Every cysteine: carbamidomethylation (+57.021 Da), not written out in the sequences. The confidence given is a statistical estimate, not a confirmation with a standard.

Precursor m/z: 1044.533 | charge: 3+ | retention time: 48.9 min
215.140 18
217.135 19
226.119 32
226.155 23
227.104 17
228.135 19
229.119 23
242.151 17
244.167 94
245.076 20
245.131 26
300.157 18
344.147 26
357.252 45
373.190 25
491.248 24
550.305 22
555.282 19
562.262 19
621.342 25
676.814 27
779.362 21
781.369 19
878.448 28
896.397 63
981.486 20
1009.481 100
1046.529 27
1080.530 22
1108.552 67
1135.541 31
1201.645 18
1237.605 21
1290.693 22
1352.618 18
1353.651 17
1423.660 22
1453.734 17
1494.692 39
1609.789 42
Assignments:
mz,ion
244.167,y2
357.252,y3
1290.693,y11
300.157,b3
550.305,b5
621.342,b6
781.369,b7
896.397,b8
1009.481,b9
1108.552,b10
1352.618,b12
676.814,b12^2
1423.660,b13
1494.692,b14
226.155,y2-H2O
981.486,a9
228.135,int(NI)
229.119,int(DI)
242.151,int(IQ)
245.076,int(ED)
245.131,int(MI)
344.147,int(VED)
373.190,int(IQM)
Peptide matches:
1. ADIIHACDIVEDAAIAYGYNNIQMILPK, 0.99
Mods: only the fixed ones
Elemental formula: C139H219N35O43S2
Calculated monoisotopic mass: 3130.5467 Da
Backbone bonds with an ion: 13 of 27
Protein: Phenylalanine--tRNA ligase beta subunit (FARSB, A0A286XI98)
Residues: 381-408
Taxon: Cavia porcellus

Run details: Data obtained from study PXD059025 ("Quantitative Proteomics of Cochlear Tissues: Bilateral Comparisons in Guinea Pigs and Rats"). Species listed for the study: Rattus norvegicus and Cavia porcellus. Experimental condition: run type: fraction series; material: cochlea (whole tissue); health: healthy; extract: SDS-PAGE in-gel trypsin digest; fraction: gel slice 4. Digestion enzyme: trypsin. Tandem mass spectra were obtained on Q Exactive by means of HCD fragmentation.